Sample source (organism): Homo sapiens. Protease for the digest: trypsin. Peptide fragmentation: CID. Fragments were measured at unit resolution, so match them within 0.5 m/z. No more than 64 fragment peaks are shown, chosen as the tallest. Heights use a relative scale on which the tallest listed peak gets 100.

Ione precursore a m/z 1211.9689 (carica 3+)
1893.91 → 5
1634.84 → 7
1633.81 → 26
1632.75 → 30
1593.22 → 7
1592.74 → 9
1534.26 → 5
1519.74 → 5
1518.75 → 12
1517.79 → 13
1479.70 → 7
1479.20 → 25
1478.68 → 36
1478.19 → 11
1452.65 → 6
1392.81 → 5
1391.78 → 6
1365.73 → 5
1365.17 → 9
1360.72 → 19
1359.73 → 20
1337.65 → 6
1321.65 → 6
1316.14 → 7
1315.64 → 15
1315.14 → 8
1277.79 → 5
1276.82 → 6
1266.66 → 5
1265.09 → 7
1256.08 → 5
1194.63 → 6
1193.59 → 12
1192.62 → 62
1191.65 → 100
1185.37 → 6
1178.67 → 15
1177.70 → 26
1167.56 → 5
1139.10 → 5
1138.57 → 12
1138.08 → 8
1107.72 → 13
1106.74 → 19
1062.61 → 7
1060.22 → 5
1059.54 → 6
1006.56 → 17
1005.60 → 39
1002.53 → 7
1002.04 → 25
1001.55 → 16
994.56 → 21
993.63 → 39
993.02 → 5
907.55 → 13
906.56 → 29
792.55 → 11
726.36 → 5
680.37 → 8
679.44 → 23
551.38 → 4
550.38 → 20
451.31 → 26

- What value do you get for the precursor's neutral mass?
  3632.885 Da, the result of (m/z minus 1.00728) times 3.

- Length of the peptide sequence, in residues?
  The peptide has 30 residues.

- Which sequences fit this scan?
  {"(tmtpro)-LSQSGEVGEPAGTDPGLDDLDVALSNLEVK(tmtpro)": "99%"}

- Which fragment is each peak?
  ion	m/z
y1	451.31
y2	550.38
y2 13C	551.38
y3	679.44
y3 13C	680.37
y4	792.55
y5	906.56
y5 13C	907.55
y6	993.63
y6 13C	994.56
y16++	1002.04
b7	1005.60
b7 13C	1006.56
y17++	1059.54
b8	1062.61
y7	1106.74
y7 13C	1107.72
y19++	1138.57
y8	1177.70
y8 13C	1178.67
b9	1191.65
b9 13C	1192.62
b23++	1265.09
y9	1276.82
y23++	1315.64
b24++	1321.65
b11	1359.73
b11 13C	1360.72
b25++ or y24++	1365.17
y10	1391.78
y10 13C	1392.81
b27++	1478.68
b13	1517.79
b13 13C	1518.75
b29++	1592.74
b14	1632.75
b14 13C	1633.81

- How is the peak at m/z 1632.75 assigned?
  At m/z 1632.75: b14, corresponding to the first 14 residues (LSQSGEVGEPAGTD), charge 1+.